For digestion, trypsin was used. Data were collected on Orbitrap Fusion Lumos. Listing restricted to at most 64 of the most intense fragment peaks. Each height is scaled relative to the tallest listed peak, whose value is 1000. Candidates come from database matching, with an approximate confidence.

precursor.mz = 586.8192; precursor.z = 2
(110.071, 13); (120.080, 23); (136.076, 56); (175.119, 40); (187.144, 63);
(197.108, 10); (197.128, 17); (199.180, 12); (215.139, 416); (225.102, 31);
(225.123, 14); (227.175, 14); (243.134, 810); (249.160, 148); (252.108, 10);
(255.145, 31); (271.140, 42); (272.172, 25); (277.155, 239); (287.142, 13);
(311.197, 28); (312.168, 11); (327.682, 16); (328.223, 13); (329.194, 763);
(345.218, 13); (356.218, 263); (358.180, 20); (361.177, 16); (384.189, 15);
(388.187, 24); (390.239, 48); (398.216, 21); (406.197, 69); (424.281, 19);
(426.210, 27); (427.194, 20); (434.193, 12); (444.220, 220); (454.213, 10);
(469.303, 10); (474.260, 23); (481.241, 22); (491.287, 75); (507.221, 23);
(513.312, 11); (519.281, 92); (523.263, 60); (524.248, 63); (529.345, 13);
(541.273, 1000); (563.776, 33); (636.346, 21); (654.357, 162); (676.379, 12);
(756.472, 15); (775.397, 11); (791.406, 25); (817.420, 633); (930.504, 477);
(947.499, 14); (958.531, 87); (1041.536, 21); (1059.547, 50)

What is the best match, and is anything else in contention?
1. LEIYIPN[Deamidated]GPR (high)

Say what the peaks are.
541.273 = y5; 243.134 = b2; 329.194 = y3; 817.420 = y7; 930.504 = y8; 215.139 = a2; 356.218 = b3; 277.155 = internal IY; 444.220 = y4; 654.357 = y6; 249.160 = internal IY-28; 519.281 = b4; 491.287 = a4; 406.197 = internal EIY; 524.248 = y5-17; 136.076 = immonium Y; 1059.547 = y9; 390.239 = internal IYI; 271.140 = y5^2; 175.119 = y1; 255.145 = y2-17; 426.210 = y4-18; 272.172 = y2; 388.187 = internal EIY-18; 1041.536 = y9-18; 427.194 = y4-17; 327.682 = y6^2; 225.123 = b2-18; 328.223 = a3; 312.168 = y3-17

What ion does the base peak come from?
The peak at m/z 541.273 comes from y5, that is, the last 5 residues (PNGPR), charge 1+.

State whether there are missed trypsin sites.
No missed cleavages.

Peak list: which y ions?
y1, y2, y3, y4, y5, y6, y7, y8 and y9.

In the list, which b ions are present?
b2, b3 and b4.